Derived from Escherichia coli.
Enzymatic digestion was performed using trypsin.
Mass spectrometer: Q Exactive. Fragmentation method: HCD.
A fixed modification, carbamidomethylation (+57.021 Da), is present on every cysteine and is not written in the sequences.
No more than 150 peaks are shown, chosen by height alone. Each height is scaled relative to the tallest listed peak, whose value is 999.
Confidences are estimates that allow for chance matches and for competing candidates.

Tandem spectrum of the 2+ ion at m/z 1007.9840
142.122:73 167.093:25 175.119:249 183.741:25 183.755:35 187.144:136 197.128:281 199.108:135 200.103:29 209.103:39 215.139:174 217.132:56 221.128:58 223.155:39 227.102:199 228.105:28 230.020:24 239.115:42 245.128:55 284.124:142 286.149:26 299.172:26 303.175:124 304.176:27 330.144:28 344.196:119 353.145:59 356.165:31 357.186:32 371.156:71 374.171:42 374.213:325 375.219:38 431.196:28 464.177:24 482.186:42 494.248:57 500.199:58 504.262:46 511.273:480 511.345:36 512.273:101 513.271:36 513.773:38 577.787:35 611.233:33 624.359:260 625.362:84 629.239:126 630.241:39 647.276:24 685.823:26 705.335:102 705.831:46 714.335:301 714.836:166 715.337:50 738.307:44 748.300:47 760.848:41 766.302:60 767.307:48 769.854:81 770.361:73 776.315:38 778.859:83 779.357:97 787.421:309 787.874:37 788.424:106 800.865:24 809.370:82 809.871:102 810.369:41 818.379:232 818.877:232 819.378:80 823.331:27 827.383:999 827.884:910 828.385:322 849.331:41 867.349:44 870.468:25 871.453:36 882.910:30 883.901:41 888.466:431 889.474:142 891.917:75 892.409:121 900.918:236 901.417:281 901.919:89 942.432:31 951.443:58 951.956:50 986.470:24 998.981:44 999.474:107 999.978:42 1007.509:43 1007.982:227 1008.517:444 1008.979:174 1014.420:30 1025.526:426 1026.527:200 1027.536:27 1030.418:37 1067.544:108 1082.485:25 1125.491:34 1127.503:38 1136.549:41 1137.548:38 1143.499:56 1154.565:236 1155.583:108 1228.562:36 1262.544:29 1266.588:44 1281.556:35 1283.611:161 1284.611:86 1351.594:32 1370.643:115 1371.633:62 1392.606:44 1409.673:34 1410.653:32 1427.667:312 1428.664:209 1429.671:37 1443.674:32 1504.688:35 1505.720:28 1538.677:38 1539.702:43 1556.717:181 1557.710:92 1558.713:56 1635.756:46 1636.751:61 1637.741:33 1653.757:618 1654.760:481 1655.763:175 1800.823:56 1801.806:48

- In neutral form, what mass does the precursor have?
  Using (m/z − 1.00728) × 2, the mass is 2013.953 Da.

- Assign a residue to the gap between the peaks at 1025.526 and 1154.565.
  The residue mass of glutamate (E) is 129.043, which matches the gap of 129.039.

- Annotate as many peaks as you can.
  175.119 → y1 +R
303.175 → y2 +Q
374.213 → y3 +A
511.273 → y4 +H
624.359 → y5 +L
787.421 → y6 +Y
888.466 → y7 +T
1025.526 → y8 +H
1154.565 → y9 +E
577.787 → y9²⁺
1283.611 → y10 +E
1370.643 → y11 +S
685.823 → y11²⁺
1427.667 → y12 +G
714.335 → y12²⁺
1556.717 → y13 +E
778.859 → y13²⁺
1653.757 → y14 +P
827.383 → y14²⁺
1800.823 → y15 +F
900.918 → y15²⁺
951.443 → y16²⁺ +T
215.139 → b2 +IT
1127.503 → b10
1504.688 → b13 +TYL
286.149 → y2-NH3
357.186 → y3-NH3
494.248 → y4-NH3
870.468 → y7-H2O
504.262 → y8-H2O²⁺
1136.549 → y9-H2O
1266.588 → y10-NH3
1410.653 → y12-NH3
705.335 → y12-H2O²⁺
769.854 → y13-H2O²⁺
1635.756 → y14-H2O
1636.751 → y14-NH3
818.379 → y14-H2O²⁺
891.917 → y15-H2O²⁺
892.409 → y15-NH3²⁺
942.432 → y16-H2O²⁺
197.128 → b2-H2O
344.196 → b3-H2O
187.144 → a2
998.981 → precursor-H2O²⁺
999.474 → precursor-NH3²⁺
1007.982 → precursor²⁺
199.108 → int. PE-CO
200.103 → int. AQ
209.103 → int. HA
217.132 → int. FP-CO
227.102 → int. PE
239.115 → int. HT
245.128 → int. FP
284.124 → int. PEG
371.156 → int. PEGS
374.171 → int. FPE
500.199 → int. PEGSE
629.239 → int. PEGSEE
228.105 → int. PE M+1
304.176 → y2 M+1
375.219 → y3 M+1
512.273 → y4 M+1
625.362 → y5 M+1
630.241 → int. PEGSEE M+1
705.831 → y12-H2O²⁺ M+1
714.836 → y12²⁺ M+1
715.337 → y12²⁺ M+2
770.361 → y13-H2O²⁺ M+1
779.357 → y13²⁺ M+1
788.424 → y6 M+1
818.877 → y14-H2O²⁺ M+1
819.378 → y14-H2O²⁺ M+2
827.884 → y14²⁺ M+1
828.385 → y14²⁺ M+2
889.474 → y7 M+1
901.417 → y15²⁺ M+1
901.919 → y15²⁺ M+2
999.978 → precursor-NH3²⁺ M+1
1026.527 → y8 M+1
1027.536 → y8 M+2
1137.548 → y9-H2O M+1
1284.611 → y10 M+1
1428.664 → y12 M+1
1429.671 → y12 M+2
1557.710 → y13 M+1
1558.713 → y13 M+2
1637.741 → y14-NH3 M+1
1654.760 → y14 M+1
1655.763 → y14 M+2

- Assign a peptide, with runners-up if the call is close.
  ITFPEGSEEHTYLHAQR (very strong)

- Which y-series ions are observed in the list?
  y1, y2, y3, y4, y5, y6, y7, y8, y9, y10, y11, y12, y13, y14, y15 and y16.

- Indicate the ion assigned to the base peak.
  You are looking at y14²⁺ at m/z 827.383, which corresponds to the last 14 residues (PEGSEEHTYLHAQR), charge 2+.

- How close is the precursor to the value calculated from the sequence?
  With a calculated m/z of 1007.9845, the error comes to -0.5 ppm.

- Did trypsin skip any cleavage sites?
  No.